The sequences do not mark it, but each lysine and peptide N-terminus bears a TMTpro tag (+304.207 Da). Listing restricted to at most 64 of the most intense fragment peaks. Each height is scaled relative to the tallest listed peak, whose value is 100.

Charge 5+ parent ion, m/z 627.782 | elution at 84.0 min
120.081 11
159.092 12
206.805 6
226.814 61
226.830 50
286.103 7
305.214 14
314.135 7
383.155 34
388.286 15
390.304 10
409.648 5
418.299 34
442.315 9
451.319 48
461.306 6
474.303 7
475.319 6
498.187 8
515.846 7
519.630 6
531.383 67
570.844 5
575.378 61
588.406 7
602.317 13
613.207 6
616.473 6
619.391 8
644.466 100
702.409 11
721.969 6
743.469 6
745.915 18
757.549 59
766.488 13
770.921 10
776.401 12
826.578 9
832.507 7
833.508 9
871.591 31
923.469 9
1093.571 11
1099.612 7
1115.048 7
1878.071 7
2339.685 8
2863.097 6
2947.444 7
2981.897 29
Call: GLLEKPLTALSEEDFKK
Probability correct: 98%
PTMs: only the fixed ones
Molecular formula: C119[13C]28H244N24[15N]8O40
Backbone bonds with an ion: 9 of 16
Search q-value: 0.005
Organism: Bdellovibrio bacteriovorus
Observed mass: 3133.874 Da
Stretches of unproven order: G1-L2, E4-K5, P6-A9, E12-D14
Assigned peaks: 451.319 (y1 +K); 442.315 (y2++ +K); 515.846 (y3++ +F); 702.409 (y6++ +EED); 745.915 (y7++ +S); 475.319 (b2 +GL); 588.406 (b3 +L); 575.378 (b5++ +EK); 766.488 (b9++); 721.969 (b8-H2O++); 120.081 (immonium F); 305.214 (intact tag)

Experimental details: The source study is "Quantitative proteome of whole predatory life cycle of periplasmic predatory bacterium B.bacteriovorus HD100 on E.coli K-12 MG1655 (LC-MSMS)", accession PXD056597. Organism of origin: Bdellovibrio bacteriovorus HD100. The sample: strain: HD100 and K-12 MG1655; material: cell pellet; genotype: wild type; medium: Ca/HEPES buffer. Protein cleavage by trypsin. Instrument of acquisition: Orbitrap Fusion Lumos.